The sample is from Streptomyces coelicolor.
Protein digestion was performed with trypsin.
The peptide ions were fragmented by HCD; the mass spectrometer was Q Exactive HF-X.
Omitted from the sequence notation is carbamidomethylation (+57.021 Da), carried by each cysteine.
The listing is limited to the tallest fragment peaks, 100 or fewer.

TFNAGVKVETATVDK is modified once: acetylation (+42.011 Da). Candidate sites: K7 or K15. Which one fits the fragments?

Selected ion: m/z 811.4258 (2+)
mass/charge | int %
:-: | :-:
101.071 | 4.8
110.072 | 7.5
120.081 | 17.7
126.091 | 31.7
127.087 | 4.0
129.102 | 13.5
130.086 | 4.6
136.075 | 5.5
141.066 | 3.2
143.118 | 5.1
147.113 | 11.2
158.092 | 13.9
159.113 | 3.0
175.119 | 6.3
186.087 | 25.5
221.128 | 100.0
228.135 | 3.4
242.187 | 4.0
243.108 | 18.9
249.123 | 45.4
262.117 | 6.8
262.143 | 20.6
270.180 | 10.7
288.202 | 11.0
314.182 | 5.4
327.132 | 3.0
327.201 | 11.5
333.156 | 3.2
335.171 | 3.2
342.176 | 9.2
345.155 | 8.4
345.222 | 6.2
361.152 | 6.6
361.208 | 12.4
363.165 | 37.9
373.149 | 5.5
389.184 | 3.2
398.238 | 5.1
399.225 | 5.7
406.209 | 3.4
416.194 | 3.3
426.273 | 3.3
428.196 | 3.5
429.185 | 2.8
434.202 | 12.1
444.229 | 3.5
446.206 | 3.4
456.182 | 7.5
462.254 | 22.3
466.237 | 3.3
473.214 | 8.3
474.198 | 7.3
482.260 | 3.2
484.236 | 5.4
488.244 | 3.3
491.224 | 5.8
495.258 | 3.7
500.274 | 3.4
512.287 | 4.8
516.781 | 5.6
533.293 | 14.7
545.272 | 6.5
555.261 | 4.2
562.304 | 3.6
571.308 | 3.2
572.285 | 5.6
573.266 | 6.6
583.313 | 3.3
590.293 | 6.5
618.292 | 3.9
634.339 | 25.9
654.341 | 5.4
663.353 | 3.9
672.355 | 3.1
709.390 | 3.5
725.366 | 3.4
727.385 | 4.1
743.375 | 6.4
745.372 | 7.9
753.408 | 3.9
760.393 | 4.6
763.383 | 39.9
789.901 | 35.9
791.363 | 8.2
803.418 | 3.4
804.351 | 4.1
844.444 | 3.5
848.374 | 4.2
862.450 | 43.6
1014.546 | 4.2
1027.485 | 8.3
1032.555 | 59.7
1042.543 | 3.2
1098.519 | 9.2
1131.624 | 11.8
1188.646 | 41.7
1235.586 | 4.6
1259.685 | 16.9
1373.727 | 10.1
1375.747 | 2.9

The site of modification is K7; the peptide is TFNAGVK[Acetyl]VETATVDK. With the modification on K7 there is a fit to y6 at 634.339, y7 at 763.383 and y8 at 862.450; with it on K15 there is not.

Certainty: secure
Peak labels: a2 = 221.128, y9 = 1032.555, b2 = 249.123, y8 = 862.450, y11 = 1188.646, y7 = 763.383, b3 = 363.165, imm(K(ac)-NH3) = 126.091, y6 = 634.339, internal NA = 186.087, y4 = 462.254, internal NAG = 243.108, imm(F) = 120.081, y12 = 1259.685, y5 = 533.293, internal NA-CO = 158.092, y1-H2O = 129.102, y3 = 361.208, b4 = 434.202, y10 = 1131.624, internal GVK[Acetyl] = 327.201, y1 = 147.113, internal VK[Acetyl] = 270.180, y13 = 1373.727, internal NAGV = 342.176, b3-H2O = 345.155, b5-H2O = 473.214, y7-H2O = 745.372, b5-NH3 = 474.198, internal FN = 262.117, b6-NH3 = 573.266, b6 = 590.293, b7-NH3 = 743.375, b5 = 491.224, internal K[Acetyl]VE = 399.225, y9^2+ = 516.781, b6-H2O = 572.285, internal AGVK[Acetyl] = 398.238, imm(K(ac)) = 143.118, y1-NH3 = 130.086, b7 = 760.393, y9-H2O = 1014.546, internal VK[Acetyl]-CO = 242.187, y8-H2O = 844.444, a4 = 406.209, internal AGV = 228.135, internal K[Acetyl]VET = 500.274, b4-H2O = 416.194, internal GVK[Acetyl]V = 426.273, a3 = 335.171, internal FNA = 333.156